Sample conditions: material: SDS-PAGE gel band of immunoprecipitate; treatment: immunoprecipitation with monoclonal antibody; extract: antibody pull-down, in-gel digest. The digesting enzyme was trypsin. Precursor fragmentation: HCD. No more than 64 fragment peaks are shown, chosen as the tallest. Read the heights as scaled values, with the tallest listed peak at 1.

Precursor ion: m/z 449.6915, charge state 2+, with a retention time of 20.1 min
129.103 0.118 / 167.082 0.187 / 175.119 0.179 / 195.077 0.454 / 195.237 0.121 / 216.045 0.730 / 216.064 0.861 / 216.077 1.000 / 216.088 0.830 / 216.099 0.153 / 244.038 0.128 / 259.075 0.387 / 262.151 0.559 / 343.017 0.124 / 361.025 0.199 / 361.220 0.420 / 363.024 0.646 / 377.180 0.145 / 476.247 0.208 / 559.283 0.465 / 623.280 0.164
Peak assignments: 175.12 y1, 259.08 b2-NH3, 262.15 y2, 361.22 y3, 476.25 y4, 559.28 y5-CH4SO, 623.28 y5
Ranked matches:
1) QM[Oxidation]M[Oxidation]DVSR - 99%
Bonds covered: 5 of 6